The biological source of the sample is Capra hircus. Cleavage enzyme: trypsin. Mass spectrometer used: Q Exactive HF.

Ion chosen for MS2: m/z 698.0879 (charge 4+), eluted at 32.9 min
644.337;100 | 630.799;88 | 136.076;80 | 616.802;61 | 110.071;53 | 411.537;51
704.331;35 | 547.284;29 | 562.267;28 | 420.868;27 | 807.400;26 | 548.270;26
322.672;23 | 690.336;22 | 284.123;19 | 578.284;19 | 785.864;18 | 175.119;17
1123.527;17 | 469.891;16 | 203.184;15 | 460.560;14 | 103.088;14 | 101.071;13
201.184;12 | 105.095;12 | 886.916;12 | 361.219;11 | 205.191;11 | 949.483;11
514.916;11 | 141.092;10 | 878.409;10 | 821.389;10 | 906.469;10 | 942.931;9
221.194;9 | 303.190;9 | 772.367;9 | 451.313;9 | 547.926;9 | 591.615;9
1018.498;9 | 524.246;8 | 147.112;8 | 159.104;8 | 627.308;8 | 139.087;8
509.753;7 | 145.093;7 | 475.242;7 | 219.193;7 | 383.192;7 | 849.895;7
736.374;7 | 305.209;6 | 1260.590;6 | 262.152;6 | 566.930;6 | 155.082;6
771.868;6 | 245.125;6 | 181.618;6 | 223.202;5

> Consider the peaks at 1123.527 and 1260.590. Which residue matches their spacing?
It works out to 137.063, which fits histidine (H) (residue mass 137.059).

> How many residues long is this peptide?
It contains 21 residues.

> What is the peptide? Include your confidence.
(itraq8)-TREEEC(pam)HFYAGGQVYPGEVSR
How sure: 0.90
Close rivals: none found

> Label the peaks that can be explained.
101.071,immonium Q
110.071,immonium H
136.076,immonium Y
155.082,internal PG
175.119,y1
245.125,y2-17
262.152,y2
284.123,internal PGE
322.672,y6^2
361.219,y3
383.192,internal PGEV
420.868,b7^3
469.891,b8^3
475.242,b5^2
524.246,b9^3
547.284,y5
547.926,b10^3
562.267,b6^2
566.930,b11^3
627.308,y6-17
630.799,b7^2
644.337,y6
704.331,b8^2
785.864,b9^2
807.400,y7
821.389,b10^2
849.895,b11^2
878.409,b12^2
906.469,y8
949.483,b5
1123.527,b6
1260.590,b7

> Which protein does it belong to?
thioredoxin-dependent peroxiredoxin (PRDX4, A0A452FPK6), residues 50 to 70; the same sequence is also encoded elsewhere (other genes: 1).

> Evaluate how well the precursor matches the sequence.
Calc. m/z 698.0868, error +1.5 ppm.